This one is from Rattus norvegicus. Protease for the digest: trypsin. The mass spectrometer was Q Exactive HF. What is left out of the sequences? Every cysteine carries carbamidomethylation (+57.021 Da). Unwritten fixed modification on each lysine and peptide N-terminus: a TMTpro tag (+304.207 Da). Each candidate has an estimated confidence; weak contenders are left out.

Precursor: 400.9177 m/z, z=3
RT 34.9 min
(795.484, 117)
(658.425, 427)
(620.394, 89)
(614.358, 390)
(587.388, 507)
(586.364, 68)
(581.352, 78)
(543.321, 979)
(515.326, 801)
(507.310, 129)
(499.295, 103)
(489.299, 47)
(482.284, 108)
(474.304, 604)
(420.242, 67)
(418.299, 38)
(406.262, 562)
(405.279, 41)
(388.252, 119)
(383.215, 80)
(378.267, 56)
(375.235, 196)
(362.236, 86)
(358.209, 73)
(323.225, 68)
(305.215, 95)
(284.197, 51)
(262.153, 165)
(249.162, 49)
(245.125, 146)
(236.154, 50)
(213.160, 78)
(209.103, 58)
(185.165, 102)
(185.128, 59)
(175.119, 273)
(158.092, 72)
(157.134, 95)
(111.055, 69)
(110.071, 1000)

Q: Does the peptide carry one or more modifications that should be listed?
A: Nope.

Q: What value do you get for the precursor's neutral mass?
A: 1199.731 Da [(m/z − 1.00728) × 3].

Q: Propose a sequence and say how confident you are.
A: TTIVVAHR
Confidence in the match: 0.85
Lower-ranked matches: TTLVVAHR 0.10

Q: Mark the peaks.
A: immonium H (110.071), b1 (406.262), y1 (175.119), b2 (507.310), y7 (795.484), y4 (482.284), intact tag (305.215), b3 (620.394), y3 (383.215), y5 (581.352), y1-NH3 (158.092), a1 (378.267), b2-H2O (489.299)
Probably co-isolated: THAIVISR (3+, m/z 400.92): y2 (262.153), y3 (375.235), y4 (474.304), b2 (543.321), y5 (587.388), b3 (614.358), y6 (658.425)